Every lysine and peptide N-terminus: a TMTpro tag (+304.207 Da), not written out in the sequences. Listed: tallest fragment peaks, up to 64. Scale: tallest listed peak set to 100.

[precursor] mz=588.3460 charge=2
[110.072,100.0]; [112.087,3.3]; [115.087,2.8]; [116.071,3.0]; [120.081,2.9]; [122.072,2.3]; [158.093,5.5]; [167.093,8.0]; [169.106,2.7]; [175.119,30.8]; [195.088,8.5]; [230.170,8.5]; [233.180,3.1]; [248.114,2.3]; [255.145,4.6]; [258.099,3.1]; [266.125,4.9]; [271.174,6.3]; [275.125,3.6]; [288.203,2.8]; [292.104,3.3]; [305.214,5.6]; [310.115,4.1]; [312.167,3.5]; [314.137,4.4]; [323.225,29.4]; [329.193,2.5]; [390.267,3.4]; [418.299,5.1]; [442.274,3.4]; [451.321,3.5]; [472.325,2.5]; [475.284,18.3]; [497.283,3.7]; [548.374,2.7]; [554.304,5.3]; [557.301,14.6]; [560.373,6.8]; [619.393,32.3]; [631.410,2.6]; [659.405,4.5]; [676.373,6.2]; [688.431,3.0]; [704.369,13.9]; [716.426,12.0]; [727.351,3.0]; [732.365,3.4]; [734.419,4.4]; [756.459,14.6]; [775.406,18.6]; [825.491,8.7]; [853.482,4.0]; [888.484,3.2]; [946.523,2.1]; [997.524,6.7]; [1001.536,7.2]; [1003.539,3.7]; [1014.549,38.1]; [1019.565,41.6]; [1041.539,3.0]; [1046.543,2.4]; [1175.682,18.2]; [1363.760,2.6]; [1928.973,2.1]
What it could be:
#1 HDFAIIR (98%)
PTMs: only the fixed ones | Elemental formula: C48[13C]7H87N13[15N]2O13 | Calculated mass: 1174.6783 Da | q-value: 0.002 | From protein: 2-oxoadipate dehydrogenase complex component E1 (DHTKD1, Q96HY7) | Residues: 828-834 | Protein's organism: Homo sapiens | Neutral mass: 1174.677 Da | Stretches of unproven order: none
Peak identities:
175.119,y(1) +R
288.203,y(2) +I
472.325,y(4) +AI
619.393,y(5) +F
734.419,y(6) +D
442.274,b(1) +H
557.301,b(2) +D
704.369,b(3) +F
775.406,b(4) +A
888.484,b(5) +I
158.093,y(1)-NH3
271.174,y(2)-NH3
676.373,a(3)
1175.682,precursor
110.072,immonium H
112.087,immonium R-NH3
120.081,immonium F
305.214,tag ion

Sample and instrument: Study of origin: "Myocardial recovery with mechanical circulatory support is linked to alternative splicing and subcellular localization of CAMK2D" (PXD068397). Sample organism: Homo sapiens. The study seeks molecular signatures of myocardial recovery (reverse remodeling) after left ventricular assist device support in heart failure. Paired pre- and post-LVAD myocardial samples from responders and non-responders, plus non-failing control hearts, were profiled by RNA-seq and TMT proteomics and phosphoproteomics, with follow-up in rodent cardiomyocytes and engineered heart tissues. Enzyme: trypsin. The experiment used Q Exactive HF-X as its mass spectrometer. Peaks come from MaxQuant's processed lists, in which most multiply charged fragments are given as 1+.